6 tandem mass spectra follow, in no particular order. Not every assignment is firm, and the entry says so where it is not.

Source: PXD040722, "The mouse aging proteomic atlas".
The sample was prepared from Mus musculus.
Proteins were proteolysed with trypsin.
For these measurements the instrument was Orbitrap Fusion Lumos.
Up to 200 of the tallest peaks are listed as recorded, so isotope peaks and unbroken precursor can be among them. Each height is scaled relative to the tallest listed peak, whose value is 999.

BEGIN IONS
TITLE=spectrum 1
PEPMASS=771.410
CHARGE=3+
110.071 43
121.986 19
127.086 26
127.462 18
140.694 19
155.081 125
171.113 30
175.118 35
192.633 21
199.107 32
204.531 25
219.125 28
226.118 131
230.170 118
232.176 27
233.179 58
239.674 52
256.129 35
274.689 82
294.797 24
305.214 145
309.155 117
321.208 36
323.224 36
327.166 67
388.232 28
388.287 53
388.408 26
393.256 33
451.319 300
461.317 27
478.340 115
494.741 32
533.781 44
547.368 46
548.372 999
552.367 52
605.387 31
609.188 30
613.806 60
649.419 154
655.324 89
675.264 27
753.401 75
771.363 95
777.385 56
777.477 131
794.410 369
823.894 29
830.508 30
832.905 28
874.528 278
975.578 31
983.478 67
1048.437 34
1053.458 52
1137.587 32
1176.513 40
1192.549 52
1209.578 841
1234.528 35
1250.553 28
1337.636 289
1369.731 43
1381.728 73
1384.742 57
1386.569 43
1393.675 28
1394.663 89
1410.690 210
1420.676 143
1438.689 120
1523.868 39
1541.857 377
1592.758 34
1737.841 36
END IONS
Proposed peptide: [+304.2071]-RW[+31.9898]DQTADQTPGATPK[+304.2071] [85%]
Bonds covered: 10 of 14; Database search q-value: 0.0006
Assignments: [(127.09, "internal PG-CO"), (155.08, "internal PG"), (171.11, "internal TP-CO"), (199.11, "internal TP"), (226.12, "internal PGA"), (256.13, "internal TPG"), (274.69, "y2++"), (305.21, "tag ion"), (309.16, "internal QTP-H2O"), (327.17, "internal QTP"), (451.32, "y1+"), (461.32, "b1+"), (548.37, "y2+"), (649.42, "y3+"), (777.39, "b3-NH3+"), (777.48, "y5+"), (794.41, "b3+"), (823.89, "b12-NH3++"), (874.53, "y6+"), (975.58, "y7+"), (1192.55, "b7-NH3+"), (1209.58, "b7+"), (1337.64, "b8+"), (1410.69, "a9+"), (1420.68, "b9-H2O+"), (1438.69, "b9+"), (1592.76, "b11+")]

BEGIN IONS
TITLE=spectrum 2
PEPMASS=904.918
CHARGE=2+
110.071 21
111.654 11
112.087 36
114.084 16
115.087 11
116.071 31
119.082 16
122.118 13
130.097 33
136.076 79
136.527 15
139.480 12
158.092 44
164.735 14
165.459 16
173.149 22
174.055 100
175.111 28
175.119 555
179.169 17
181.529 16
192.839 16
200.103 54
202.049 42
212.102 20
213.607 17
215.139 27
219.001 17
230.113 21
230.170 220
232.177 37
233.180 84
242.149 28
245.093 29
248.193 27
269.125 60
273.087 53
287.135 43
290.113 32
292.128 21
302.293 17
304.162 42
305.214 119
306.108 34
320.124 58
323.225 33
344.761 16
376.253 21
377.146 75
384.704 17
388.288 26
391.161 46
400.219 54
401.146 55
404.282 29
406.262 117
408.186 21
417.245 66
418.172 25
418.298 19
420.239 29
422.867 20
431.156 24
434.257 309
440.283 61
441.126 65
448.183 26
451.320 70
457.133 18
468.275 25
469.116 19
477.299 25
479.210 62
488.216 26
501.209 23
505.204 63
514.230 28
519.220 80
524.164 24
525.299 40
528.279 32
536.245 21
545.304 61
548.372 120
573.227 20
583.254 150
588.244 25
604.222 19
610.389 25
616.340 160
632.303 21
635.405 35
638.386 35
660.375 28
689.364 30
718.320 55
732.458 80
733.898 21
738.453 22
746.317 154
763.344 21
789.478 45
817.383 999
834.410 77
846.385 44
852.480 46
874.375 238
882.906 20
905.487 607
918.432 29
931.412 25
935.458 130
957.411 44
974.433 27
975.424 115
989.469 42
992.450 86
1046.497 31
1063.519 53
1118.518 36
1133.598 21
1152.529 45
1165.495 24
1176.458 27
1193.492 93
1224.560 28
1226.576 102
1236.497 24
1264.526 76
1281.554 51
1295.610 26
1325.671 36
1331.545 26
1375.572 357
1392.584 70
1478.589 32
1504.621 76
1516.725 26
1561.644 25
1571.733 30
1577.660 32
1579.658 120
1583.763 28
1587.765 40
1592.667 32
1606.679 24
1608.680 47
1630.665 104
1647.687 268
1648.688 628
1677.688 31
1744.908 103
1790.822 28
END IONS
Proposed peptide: [+304.2071]-EC[+45.9877]YQTW[+31.9898]AQLER [40%]
Assignments: [(112.09, "Imm-R-NH3"), (136.08, "Imm-Y"), (158.09, "y1-NH3+"), (175.12, "y1+"), (200.10, "internal AQ"), (212.10, "internal QT-H2O"), (230.11, "internal QT"), (242.15, "internal QL"), (287.14, "y2-NH3+"), (290.11, "internal W[+31.9898]A"), (292.13, "internal YQ"), (304.16, "y2+"), (305.21, "tag ion"), (320.12, "internal TW[+31.9898]"), (391.16, "internal TW[+31.9898]A"), (400.22, "y3-NH3+"), (406.26, "a1+"), (417.25, "y3+"), (418.17, "internal W[+31.9898]AQ"), (434.26, "b1+"), (441.13, "internal C[+45.9877]YQ"), (448.18, "internal QTW[+31.9898]"), (519.22, "internal QTW[+31.9898]A"), (528.28, "y4-NH3+"), (545.30, "y4+"), (583.25, "b2+"), (616.34, "y5+"), (718.32, "a3+"), (746.32, "b3+"), (817.38, "y6-NH3+"), (834.41, "y6+"), (846.39, "a4+"), (874.38, "b4+"), (918.43, "y7-NH3+"), (935.46, "y7+"), (957.41, "b5-H2O+"), (975.42, "b5+"), (1046.50, "y8-NH3+"), (1063.52, "y8+"), (1165.50, "a6+"), (1176.46, "b6-NH3+"), (1193.49, "b6+"), (1226.58, "y9+"), (1264.53, "b7+"), (1375.57, "y10+"), (1392.58, "b8+")]

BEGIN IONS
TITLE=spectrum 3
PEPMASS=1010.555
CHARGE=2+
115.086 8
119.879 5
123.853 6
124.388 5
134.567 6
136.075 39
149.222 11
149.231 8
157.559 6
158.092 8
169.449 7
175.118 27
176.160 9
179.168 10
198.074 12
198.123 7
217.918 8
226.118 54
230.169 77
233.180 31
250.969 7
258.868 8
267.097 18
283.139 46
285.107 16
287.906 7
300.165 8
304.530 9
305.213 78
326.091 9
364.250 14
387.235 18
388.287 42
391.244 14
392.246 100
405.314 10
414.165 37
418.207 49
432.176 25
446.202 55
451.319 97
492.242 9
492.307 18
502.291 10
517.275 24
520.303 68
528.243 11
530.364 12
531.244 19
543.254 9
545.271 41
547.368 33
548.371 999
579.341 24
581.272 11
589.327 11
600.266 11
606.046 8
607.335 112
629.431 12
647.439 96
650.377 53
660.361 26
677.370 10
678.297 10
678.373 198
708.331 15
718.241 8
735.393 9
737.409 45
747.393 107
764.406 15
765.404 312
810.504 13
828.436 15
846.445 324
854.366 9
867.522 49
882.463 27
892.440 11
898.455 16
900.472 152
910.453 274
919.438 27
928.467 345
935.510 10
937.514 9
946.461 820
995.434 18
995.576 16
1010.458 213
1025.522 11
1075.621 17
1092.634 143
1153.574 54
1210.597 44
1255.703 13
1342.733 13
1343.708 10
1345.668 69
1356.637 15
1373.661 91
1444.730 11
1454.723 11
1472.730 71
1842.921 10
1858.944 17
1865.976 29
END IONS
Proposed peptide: [+304.2071]-SQSASYPQGYVPK[+304.2071] [99%]
Bonds covered: 12 of 12; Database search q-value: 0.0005
Assignments: [(136.08, "Imm-Y"), (198.12, "internal PQ-CO"), (226.12, "internal PQ"), (283.14, "internal PQG"), (305.21, "tag ion"), (364.25, "a1+"), (392.25, "b1+"), (446.20, "internal YPQG"), (451.32, "y1+"), (492.31, "a2+"), (502.29, "b2-H2O+"), (520.30, "b2+"), (530.36, "y2-H2O+"), (545.27, "internal PQGYV"), (548.37, "y2+"), (579.34, "a3+"), (589.33, "b3-H2O+"), (607.34, "b3+"), (629.43, "y3-H2O+"), (647.44, "y3+"), (650.38, "a4+"), (660.36, "b4-H2O+"), (678.37, "b4+"), (737.41, "a5+"), (747.39, "b5-H2O+"), (765.40, "b5+"), (810.50, "y4+"), (867.52, "y5+"), (900.47, "a6+"), (910.45, "b6-H2O+"), (928.47, "b6+"), (995.58, "y6+"), (1025.52, "b7+"), (1092.63, "y7+"), (1153.57, "b8+"), (1210.60, "b9+"), (1255.70, "y8+"), (1342.73, "y9+"), (1345.67, "a10+"), (1356.64, "b10-NH3+"), (1373.66, "b10+"), (1444.73, "a11+"), (1454.72, "b11-H2O+"), (1472.73, "b11+")]

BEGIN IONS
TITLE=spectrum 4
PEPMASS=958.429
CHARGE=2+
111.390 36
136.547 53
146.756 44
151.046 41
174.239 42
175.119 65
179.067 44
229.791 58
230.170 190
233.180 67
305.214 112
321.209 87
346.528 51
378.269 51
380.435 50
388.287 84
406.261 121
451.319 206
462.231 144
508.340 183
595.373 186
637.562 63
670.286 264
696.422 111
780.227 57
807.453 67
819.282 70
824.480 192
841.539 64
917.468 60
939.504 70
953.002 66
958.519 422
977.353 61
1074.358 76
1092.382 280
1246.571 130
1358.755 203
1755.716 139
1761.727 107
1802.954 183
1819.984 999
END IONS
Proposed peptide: [+304.2071]-TC[+45.9877]DC[+45.9877]GTDQTSGK[+304.2071] [90%]
Assignments: [(305.21, "tag ion"), (378.27, "a1+"), (406.26, "b1+"), (451.32, "y1+"), (508.34, "y2+"), (595.37, "y3+"), (670.29, "b3+"), (696.42, "y4+"), (807.45, "y5-NH3+"), (819.28, "b4+"), (824.48, "y5+"), (939.50, "y6+"), (977.35, "b6+"), (1074.36, "b7-H2O+"), (1092.38, "b7+"), (1246.57, "y9+")]

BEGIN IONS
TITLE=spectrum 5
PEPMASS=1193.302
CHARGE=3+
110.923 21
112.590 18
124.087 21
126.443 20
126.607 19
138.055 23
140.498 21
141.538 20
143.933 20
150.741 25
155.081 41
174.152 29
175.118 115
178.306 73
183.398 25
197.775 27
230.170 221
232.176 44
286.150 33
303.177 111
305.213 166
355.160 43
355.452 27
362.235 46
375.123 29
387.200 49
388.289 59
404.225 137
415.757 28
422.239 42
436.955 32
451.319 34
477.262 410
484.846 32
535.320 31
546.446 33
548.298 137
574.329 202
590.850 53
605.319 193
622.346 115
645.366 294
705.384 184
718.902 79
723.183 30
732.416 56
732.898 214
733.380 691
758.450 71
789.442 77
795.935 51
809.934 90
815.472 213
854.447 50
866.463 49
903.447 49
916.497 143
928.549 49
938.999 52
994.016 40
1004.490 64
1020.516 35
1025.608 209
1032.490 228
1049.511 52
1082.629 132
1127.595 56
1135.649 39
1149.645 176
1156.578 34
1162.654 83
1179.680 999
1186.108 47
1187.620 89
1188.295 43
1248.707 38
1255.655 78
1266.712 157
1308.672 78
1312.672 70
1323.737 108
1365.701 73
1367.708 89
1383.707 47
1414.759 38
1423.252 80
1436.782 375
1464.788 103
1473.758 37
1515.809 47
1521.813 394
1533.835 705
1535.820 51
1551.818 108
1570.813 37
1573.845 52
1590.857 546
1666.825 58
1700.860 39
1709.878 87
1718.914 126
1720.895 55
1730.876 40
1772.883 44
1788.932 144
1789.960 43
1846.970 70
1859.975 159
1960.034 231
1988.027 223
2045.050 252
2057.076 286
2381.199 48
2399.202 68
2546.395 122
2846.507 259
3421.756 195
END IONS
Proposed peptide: [+304.2071]-GDAGQP[+15.9949]GEK[+304.2071]GPP[+15.9949]GAQGPP[+15.9949]GSPGPLGIAGLTGAR [75%]
Assignments: [(155.08, "internal GP"), (175.12, "y1+"), (286.15, "y3-NH3+"), (303.18, "y3+"), (305.21, "tag ion"), (355.16, "internal PP[+15.9949]GS"), (362.24, "b1+"), (387.20, "y4-NH3+"), (404.23, "y4+"), (422.24, "internal PGPLG"), (477.26, "b2+"), (535.32, "internal PGPLGI"), (548.30, "b3+"), (574.33, "y6+"), (605.32, "b4+"), (645.37, "y7+"), (705.38, "a5+"), (718.90, "y16++"), (732.42, "internal P[+15.9949]GEK[+304.2071]"), (732.90, "b9++"), (733.38, "b5+"), (758.45, "y8+"), (789.44, "internal P[+15.9949]GEK[+304.2071]G"), (795.94, "y18++"), (809.93, "b11++"), (815.47, "y9+"), (866.46, "b12++"), (903.45, "b7+"), (928.55, "y10+"), (1004.49, "a8+"), (1025.61, "y11+"), (1032.49, "b8+"), (1082.63, "y12+"), (1162.65, "y13-NH3+"), (1179.68, "y13+"), (1187.62, "p-NH3+++"), (1248.71, "y14-H2O+"), (1266.71, "y14+"), (1323.74, "y15+"), (1423.25, "y28++"), (1436.78, "y16+"), (1464.79, "b9+"), (1515.81, "y30++"), (1521.81, "b10+"), (1533.84, "y17+"), (1590.86, "y18+"), (1718.91, "y19+"), (1788.93, "b13+"), (1789.96, "y20+"), (1846.97, "y21+"), (1859.98, "b14+"), (1960.03, "y22+"), (1988.03, "b15+"), (2045.05, "b16+"), (2057.08, "y23+"), (2381.20, "b20-H2O+"), (2399.20, "b20+"), (2546.40, "y25+")]

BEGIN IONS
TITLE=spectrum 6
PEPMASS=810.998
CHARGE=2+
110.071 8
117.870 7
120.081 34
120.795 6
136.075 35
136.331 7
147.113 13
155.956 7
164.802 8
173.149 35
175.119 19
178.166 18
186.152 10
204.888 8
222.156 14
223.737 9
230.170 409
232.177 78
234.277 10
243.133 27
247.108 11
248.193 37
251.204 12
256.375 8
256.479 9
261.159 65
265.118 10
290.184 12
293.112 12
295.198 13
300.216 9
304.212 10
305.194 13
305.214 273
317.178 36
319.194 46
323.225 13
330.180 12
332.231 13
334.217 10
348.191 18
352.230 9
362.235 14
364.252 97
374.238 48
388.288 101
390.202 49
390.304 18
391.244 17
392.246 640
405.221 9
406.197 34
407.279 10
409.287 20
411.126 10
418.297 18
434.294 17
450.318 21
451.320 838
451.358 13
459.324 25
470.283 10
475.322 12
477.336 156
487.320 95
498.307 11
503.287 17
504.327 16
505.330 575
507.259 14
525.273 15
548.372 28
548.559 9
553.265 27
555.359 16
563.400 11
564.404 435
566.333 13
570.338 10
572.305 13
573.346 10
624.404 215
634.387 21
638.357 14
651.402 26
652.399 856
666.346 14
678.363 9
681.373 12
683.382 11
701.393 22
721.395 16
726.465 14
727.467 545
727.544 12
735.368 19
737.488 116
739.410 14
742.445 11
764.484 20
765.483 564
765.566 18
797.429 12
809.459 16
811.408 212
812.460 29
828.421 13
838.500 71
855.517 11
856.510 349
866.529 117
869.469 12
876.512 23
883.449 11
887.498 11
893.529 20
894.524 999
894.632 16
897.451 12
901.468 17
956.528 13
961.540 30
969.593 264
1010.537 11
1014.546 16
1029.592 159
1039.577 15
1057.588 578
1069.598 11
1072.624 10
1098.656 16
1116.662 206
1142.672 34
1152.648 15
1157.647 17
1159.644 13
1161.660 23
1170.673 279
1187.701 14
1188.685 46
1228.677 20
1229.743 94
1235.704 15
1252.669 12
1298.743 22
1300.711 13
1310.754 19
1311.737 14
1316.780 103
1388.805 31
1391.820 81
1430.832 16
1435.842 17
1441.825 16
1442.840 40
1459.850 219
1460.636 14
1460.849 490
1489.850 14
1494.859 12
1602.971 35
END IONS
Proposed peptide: [+304.2071]-SLFLEYLK[+304.2071] [99%]
Bonds covered: 7 of 7; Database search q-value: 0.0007
Assignments: [(120.08, "Imm-F"), (136.08, "Imm-Y"), (243.13, "internal LE"), (261.16, "internal LF"), (265.12, "internal EY-CO"), (293.11, "internal EY"), (305.21, "tag ion"), (364.25, "a1+"), (390.20, "internal FLE"), (392.25, "b1+"), (406.20, "internal LEY"), (434.29, "y1-NH3+"), (451.32, "y1+"), (477.34, "a2+"), (487.32, "b2-H2O+"), (503.29, "internal LFLE"), (505.33, "b2+"), (553.27, "internal FLEY"), (564.40, "y2+"), (624.40, "a3+"), (634.39, "b3-H2O+"), (652.40, "b3+"), (727.47, "y3+"), (737.49, "a4+"), (765.48, "b4+"), (838.50, "y4-H2O+"), (856.51, "y4+"), (866.53, "a5+"), (876.51, "b5-H2O+"), (894.52, "b5+"), (969.59, "y5+"), (1029.59, "a6+"), (1039.58, "b6-H2O+"), (1057.59, "b6+"), (1098.66, "y6-H2O+"), (1116.66, "y6+"), (1142.67, "a7+"), (1170.67, "b7+"), (1229.74, "y7+")]